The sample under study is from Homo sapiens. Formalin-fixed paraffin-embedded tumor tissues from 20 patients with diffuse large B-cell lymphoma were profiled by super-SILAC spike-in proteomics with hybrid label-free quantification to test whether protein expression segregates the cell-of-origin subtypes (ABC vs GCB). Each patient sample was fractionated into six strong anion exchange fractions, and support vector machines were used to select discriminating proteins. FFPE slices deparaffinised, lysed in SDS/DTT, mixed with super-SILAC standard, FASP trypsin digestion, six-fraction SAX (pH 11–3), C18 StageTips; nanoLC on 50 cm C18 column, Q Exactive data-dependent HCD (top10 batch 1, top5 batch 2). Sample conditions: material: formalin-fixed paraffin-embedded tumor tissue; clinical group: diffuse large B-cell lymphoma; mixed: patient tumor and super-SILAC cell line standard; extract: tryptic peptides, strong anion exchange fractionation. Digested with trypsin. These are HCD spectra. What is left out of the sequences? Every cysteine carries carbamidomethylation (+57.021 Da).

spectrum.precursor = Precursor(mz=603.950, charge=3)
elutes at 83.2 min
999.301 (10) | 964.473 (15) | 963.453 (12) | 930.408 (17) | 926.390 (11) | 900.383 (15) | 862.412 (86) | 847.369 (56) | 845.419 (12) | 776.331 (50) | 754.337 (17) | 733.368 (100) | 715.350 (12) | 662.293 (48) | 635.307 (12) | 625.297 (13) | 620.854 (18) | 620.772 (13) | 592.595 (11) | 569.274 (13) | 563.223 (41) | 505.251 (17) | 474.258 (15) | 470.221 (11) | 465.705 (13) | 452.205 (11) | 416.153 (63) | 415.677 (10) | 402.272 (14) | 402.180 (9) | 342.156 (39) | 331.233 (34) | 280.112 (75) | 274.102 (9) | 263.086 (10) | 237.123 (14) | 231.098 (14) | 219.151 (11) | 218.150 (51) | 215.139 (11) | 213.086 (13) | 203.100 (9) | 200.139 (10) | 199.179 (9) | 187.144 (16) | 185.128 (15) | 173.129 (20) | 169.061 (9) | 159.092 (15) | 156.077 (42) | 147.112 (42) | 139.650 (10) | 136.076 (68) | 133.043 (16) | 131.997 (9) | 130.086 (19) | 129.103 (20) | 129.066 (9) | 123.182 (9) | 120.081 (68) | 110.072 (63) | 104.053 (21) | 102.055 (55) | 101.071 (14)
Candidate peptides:
#1 DYHFVNATEESDALAK (99%)
Mods: none; Elemental formula: C79H116N20O29; Calculated mass: 1808.8217 Da; Matched intensity: 64%; Backbone bonds with an ion: 11 of 15; Protein match: Leucine-rich repeat serine/threonine-protein kinase 2 (LRRK2, Q5S007); Residues: 1484-1499; Residues whose order the peaks leave open: D1-H3, E10-D12
Peak assignments:
* 147.112 = y1
* 218.150 = y2
* 331.233 = y3
* 402.272 = y4
* 733.368 = y7
* 862.412 = y8
* 963.453 = y9
* 416.153 = b3
* 563.223 = b4
* 662.293 = b5
* 776.331 = b6
* 847.369 = b7
* 129.103 = y1-H2O
* 130.086 = y1-NH3
* 200.139 = y2-H2O
* 715.350 = y7-H2O
* 415.677 = b7-NH3++
* 930.408 = b8-H2O
* 465.705 = b8-H2O++
* 185.128 = internal AL
* 203.100 = internal TE-CO
* 213.086 = internal TE-H2O
* 231.098 = internal TE
* 274.102 = internal SDA
* 102.055 = immonium E
* 110.072 = immonium H
* 120.081 = immonium F
* 136.076 = immonium Y
* 219.151 = y2 isotope